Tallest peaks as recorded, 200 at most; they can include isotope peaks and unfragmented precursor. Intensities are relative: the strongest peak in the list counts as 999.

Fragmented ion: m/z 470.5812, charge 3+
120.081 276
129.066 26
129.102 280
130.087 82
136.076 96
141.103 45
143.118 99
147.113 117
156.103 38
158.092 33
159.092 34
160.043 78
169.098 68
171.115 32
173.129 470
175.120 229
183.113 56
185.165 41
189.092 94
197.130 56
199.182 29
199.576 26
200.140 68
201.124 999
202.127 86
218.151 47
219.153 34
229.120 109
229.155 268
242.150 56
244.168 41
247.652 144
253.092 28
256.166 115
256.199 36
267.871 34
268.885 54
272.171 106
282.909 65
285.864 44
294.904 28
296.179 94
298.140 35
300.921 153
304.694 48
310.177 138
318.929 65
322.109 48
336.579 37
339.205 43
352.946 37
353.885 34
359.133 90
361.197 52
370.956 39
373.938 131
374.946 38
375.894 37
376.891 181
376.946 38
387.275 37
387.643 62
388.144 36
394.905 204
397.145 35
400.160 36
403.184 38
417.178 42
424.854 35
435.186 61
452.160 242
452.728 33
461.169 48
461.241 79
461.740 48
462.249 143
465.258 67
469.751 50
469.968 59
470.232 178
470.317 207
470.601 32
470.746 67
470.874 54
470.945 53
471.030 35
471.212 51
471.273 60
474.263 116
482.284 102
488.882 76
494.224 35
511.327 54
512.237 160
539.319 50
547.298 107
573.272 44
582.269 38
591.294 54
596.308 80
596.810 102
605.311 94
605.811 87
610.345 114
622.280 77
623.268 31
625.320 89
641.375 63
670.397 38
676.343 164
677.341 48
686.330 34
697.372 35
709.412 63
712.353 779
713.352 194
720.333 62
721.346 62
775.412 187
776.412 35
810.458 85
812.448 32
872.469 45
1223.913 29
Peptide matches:
#1 SLFDHTVQGIHR (prob. 99%)
Modifications: none
Formula: C62H96N20O18
Matched intensity: 27%
Cleavages seen: 7 of 11
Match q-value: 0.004
Neutral mass: 1408.722 Da
Order not shown by the fragments: S1-L2, F3-D4, G9-H11
Peak assignments: b2 at 201.124, a2 at 173.129, F immonium at 120.081, y1 at 175.120, y8^2 at 474.263, y5 at 610.345, y4 at 482.284, y10-18^2+i at 596.810, y10^2 at 605.311, y10^2+i at 605.811, b2+i at 202.127, y7 at 810.458, y10-18^2 at 596.308, y4-17 at 465.258, y6 at 709.412, b2-18 at 183.113, b5-18 at 582.269, int FDH at 400.160, y1-17 at 158.092

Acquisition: The peptides come from proteins digested with trypsin. The instrument in this experiment was LTQ Orbitrap Elite; ions were fragmented by HCD.